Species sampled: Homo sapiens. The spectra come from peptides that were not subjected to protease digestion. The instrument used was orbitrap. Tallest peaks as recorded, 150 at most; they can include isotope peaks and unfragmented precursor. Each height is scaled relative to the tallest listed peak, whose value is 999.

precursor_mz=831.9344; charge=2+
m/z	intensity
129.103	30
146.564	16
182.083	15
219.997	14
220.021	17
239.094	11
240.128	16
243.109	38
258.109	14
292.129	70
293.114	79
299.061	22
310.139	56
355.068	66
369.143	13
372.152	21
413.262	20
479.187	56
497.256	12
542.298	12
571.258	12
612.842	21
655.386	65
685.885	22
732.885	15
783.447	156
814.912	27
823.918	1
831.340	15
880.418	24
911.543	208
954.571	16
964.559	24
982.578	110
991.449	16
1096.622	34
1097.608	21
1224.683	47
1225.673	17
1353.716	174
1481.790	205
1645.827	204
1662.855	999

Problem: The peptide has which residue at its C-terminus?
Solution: Tyrosine, symbol Y.

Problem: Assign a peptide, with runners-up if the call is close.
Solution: KQRELQKANQEQY
Confidence in the match: 99%

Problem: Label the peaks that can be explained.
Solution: y1 at 182.08, y2 at 310.14, y7 at 880.42, b3 at 413.26, b4 at 542.30, b5 at 655.39, b6 at 783.45, b7 at 911.54, b8 at 982.58, b9 at 1096.62, b10 at 1224.68, b10 2+ at 612.84, b11 at 1353.72, b12 at 1481.79, y2-H2O at 292.13, y2-NH3 at 293.11, y8-NH3 at 991.45, b8-H2O at 964.56, b12-NH3 2+ at 732.89, parent at 1662.86, internal-NQ at 243.11, internal-QE at 258.11, internal-NQE at 372.15

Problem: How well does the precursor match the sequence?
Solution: Calculated m/z: 831.9315; error: +3.4 ppm.

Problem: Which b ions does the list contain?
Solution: b3, b4, b5, b6, b7, b8, b9, b10, b11 and b12.

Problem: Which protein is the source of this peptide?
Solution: Mortality factor 4-like protein 1 (MORF4L1, Q9UBU8), residues 111 to 123.

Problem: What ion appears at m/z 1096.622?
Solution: That peak, m/z 1096.622, is b9: the first 9 residues (KQRELQKAN), charge 1+.